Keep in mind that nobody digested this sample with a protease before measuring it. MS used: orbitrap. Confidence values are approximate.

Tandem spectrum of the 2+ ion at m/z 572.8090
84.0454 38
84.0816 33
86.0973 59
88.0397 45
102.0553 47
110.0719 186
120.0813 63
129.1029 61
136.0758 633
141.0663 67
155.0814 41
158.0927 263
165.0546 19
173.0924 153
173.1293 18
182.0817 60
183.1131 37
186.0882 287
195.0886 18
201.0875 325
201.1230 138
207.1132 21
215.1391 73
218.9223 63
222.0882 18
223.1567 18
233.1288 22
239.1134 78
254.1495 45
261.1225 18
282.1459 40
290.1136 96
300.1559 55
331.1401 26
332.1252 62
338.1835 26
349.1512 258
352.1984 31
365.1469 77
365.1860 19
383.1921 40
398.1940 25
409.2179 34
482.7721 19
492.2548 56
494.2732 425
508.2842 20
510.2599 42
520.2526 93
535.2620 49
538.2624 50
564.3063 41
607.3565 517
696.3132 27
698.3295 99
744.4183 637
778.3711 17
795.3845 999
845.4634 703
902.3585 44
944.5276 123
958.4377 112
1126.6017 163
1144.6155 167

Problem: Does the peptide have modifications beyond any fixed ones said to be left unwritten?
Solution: None.

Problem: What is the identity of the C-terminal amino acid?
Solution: Tyrosine [Y].

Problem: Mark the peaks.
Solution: 182.0817 (y1), 494.2732 (y4), 607.3565 (y5), 744.4183 (y6), 845.4634 (y7), 944.5276 (y8), 508.2842 (y9^2), 201.0875 (b2), 300.1559 (b3), 538.2624 (b5), 282.1459 (b3-H2O), 383.1921 (b4-H2O), 520.2526 (b5-H2O), 102.0553 (a1), 173.0924 (a2), 1144.6155 (prec), 173.1293 (int VT-CO), 183.1131 (int VT-H2O), 201.1230 (int VT), 239.1134 (int TH), 338.1835 (int VTH), 352.1984 (int THI), 409.2179 (int AVTH), 84.0454 (E-H2O immonium), 86.0973 (L/I immonium), 110.0719 (H immonium), 136.0758 (Y immonium)

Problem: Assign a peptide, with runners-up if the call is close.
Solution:
- EAVTHIGRVY, secure